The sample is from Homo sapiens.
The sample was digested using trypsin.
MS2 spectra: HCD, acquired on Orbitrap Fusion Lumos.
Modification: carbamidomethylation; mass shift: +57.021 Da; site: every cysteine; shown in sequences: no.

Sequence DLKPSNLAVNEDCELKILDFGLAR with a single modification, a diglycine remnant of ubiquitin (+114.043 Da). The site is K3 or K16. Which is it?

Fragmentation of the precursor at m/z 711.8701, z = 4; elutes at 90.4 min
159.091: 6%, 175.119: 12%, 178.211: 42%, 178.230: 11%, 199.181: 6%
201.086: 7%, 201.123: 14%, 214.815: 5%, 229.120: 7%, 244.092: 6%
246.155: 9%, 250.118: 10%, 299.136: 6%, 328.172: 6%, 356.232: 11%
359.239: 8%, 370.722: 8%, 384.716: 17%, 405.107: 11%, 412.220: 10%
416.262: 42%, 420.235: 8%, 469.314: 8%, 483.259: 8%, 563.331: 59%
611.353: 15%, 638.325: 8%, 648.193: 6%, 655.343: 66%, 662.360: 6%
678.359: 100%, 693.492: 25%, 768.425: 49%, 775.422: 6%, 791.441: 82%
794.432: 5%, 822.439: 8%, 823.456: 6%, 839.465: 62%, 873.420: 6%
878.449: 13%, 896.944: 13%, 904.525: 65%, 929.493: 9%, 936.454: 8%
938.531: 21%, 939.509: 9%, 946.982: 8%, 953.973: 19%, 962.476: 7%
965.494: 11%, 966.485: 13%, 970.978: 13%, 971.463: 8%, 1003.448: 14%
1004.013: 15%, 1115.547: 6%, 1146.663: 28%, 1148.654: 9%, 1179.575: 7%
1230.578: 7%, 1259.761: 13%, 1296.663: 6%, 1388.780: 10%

Placement on K16 fits b7 at 768.425, b8 at 839.465 and y9 at 1146.663; placement on K3 does not. It sits on K16: DLKPSNLAVNEDCELK[+114.0429]ILDFGLAR.

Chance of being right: 0.99
Fragment ions:
| m/z | ion |
|---|---|
| 175.12 | y1 |
| 201.12 | a2 |
| 229.12 | b2 |
| 244.09 | int NE |
| 246.16 | y2 |
| 299.14 | int PSN |
| 328.17 | b6 2+ |
| 356.23 | int LK[+114.0429] |
| 359.24 | y3 |
| 384.72 | b7 2+ |
| 405.11 | int EDC |
| 412.22 | int PSNL |
| 416.26 | y4 |
| 420.24 | b8 2+ |
| 469.31 | int LK[+114.0429]I |
| 483.26 | int PSNLA |
| 563.33 | y5 |
| 638.33 | b6-NH3 |
| 655.34 | b6 |
| 678.36 | y6 |
| 768.43 | b7 |
| 791.44 | y7 |
| 822.44 | b8-NH3 |
| 839.47 | b8 |
| 896.94 | y14 2+ |
| 904.53 | y8 |
| 938.53 | b9 |
| 953.97 | y15 2+ |
| 962.48 | b16-NH3 2+ |
| 970.98 | b16 2+ |
| 1146.66 | y9 |
| 1259.76 | y10 |
| 1296.66 | b12 |
| 1388.78 | y11 |